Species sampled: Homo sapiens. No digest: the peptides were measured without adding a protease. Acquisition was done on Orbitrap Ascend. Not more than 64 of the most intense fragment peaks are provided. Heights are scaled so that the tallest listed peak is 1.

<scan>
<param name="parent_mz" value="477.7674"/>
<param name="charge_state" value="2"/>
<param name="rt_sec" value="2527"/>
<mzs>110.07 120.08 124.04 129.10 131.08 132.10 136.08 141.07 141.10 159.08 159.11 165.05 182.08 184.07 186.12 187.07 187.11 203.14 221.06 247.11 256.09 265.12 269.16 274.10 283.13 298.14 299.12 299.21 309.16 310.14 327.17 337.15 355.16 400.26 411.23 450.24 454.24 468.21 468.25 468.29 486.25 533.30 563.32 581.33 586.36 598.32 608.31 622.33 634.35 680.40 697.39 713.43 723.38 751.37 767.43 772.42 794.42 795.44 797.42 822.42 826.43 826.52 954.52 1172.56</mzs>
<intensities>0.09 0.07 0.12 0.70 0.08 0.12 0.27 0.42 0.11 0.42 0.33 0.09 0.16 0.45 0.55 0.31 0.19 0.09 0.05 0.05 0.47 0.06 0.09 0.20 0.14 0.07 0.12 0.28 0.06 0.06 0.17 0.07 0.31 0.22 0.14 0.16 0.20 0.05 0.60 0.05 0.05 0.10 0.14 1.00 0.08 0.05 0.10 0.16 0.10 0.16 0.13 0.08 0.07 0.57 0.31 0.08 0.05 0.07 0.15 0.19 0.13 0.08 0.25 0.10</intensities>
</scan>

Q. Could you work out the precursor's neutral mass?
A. Result 953.520 Da; calc: (m/z − 1.00728) × 2.

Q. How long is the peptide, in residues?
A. Number of residues: 8.

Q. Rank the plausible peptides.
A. KEVEISHL
How sure: 99%

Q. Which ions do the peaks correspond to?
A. b5-H2O (581.33), b4-H2O (468.25), precursor (954.52), y7 (826.43), y6 (697.39), y1 (132.10), y2 (269.16), Imm-H (110.07), y5 (598.32), b4 (486.25)
Likely interfering peptide: GESVIGKTY (2+, m/z 477.25): y1 (182.08), b2 (187.07), b3 (274.10), y2 (283.13), y3 (411.23), y6 (680.40), y7 (767.43), b8 (772.42)